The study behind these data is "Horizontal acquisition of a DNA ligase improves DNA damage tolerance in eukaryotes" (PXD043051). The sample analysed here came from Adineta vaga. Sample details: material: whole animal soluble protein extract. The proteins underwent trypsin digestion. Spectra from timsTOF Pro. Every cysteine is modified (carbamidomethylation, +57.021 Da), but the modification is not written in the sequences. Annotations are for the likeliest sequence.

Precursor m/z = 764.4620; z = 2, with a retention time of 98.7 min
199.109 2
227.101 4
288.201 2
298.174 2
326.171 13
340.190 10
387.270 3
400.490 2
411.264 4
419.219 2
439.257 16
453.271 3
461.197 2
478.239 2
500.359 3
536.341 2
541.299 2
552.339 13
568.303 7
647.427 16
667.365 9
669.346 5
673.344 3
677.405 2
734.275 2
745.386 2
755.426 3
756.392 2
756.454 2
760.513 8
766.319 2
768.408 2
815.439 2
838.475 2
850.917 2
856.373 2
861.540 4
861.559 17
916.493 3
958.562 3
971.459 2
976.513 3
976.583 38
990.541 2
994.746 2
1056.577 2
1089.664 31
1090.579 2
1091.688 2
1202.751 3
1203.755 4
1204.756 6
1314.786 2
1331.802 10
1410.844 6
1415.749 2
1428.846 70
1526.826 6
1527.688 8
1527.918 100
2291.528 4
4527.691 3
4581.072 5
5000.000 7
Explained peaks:
mz,ion
288.201,y2+
387.270,y3+
500.359,y4+
647.427,y5+
760.513,y6+
861.559,y7+
976.583,y8+
1089.664,y9+
1202.751,y10+
1331.802,y11+
1428.846,y12+
326.171,b3+
439.257,b4+
552.339,b5+
667.365,b6+
768.408,b7+
958.562,y8-H2O+
536.341,y9-H2O++
1314.786,y11-NH3+
1410.844,y12-H2O+
298.174,a3+
1527.918,precursor+
199.109,int PE-CO
227.101,int PE
340.190,int PEL
453.271,int PELI
669.346,int PELIDT
1203.755,y10+ M+1
1204.756,y10+ M+2
Leading candidate: VPELIDTLFIVLR (99%)
Modified residues: none
Calculated monoisotopic mass: 1526.9072 Da
Intensity explained: 80%
Bonds covered: 11 of 12
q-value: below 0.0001
Measured neutral mass: 1526.909 Da